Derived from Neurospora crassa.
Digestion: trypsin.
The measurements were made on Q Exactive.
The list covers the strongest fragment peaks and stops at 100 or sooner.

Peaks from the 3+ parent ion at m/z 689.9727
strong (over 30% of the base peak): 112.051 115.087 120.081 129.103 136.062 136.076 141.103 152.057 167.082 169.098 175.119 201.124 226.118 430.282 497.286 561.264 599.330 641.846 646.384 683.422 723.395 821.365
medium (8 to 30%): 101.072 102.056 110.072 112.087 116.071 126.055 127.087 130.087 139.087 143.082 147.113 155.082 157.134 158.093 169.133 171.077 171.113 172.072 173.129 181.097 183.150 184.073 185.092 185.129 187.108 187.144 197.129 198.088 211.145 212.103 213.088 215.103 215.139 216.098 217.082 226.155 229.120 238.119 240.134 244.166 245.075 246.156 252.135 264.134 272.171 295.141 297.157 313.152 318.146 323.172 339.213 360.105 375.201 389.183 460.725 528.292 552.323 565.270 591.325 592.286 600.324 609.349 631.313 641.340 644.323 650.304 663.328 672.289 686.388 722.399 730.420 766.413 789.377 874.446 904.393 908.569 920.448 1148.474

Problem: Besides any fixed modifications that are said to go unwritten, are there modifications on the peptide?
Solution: Yes, this peptide carries phosphorylation on S3.

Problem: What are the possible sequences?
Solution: RIS[+79.9663]GGVGNVDEDVEGEERA
Probability correct: 0.99

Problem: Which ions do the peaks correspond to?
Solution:
- 246.156: y2
- 375.201: y3
- 561.264: y5
- 789.377: y7
- 904.393: y8
- 1148.474: y10
- 650.304: b6
- 821.365: b8
- 920.448: b9
- 460.725: b9^2
- 672.289: y6-18
- 127.087: b2-17^2
- 339.213: b3-98
- 552.323: b6-98
- 609.349: b7-98
- 723.395: b8-98
- 102.056: immonium E
- 112.087: immonium R-17

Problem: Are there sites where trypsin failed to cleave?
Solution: Number missed: 2, directly after R1 and R18.

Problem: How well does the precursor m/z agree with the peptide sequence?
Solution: That is an error of +2.7 ppm, since the calculated m/z is 689.9708.

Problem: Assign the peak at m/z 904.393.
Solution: Assignment for m/z 904.393: y8, i.e. the last 8 residues (DVEGEERA), charge 1+.

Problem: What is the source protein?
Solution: Ca2+-modulated nonselective cation channel polycystin (NCU05386, V5IQY6), residues 463 to 481.